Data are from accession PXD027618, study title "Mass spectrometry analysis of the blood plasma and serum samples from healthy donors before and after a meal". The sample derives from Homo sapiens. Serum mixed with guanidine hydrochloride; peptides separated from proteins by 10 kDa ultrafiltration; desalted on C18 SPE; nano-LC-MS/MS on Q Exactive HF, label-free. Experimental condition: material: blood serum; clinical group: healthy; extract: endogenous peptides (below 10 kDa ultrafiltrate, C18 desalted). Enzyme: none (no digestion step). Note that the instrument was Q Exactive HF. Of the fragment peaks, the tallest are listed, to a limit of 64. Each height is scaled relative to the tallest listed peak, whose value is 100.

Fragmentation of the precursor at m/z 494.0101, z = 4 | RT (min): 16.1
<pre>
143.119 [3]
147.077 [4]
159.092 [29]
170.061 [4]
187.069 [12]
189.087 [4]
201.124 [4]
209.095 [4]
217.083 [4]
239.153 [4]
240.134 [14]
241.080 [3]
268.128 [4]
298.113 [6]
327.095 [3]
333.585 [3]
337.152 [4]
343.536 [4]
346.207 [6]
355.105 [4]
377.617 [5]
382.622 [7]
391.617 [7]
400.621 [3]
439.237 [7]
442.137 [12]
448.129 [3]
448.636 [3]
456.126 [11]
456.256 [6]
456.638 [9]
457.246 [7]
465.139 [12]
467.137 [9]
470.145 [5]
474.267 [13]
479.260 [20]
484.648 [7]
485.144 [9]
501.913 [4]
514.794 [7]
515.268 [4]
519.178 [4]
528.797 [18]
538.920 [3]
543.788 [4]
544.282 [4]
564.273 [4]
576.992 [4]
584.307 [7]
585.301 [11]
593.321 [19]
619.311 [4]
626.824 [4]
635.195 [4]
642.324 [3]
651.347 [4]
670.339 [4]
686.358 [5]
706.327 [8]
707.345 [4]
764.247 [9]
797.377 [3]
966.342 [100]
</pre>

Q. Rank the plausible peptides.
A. RQKKESEAVEWQQKAQ
Certainty: almost certain, 99%

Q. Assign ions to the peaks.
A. y1 147.077; immonium W 159.092; y3 346.207; y4-H2O 456.256; y4-NH3 457.246; y4 474.267; b8²⁺ 479.260; b9²⁺ 528.797; y9²⁺ 544.282; b10-H2O²⁺ 584.307; y5-NH3 585.301; b10²⁺ 593.321; b11²⁺ 686.358

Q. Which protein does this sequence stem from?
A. Moesin (MSN, P26038), residues 435 to 450.

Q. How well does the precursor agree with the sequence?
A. Calculated m/z 494.0104 implies an error of -0.7 ppm.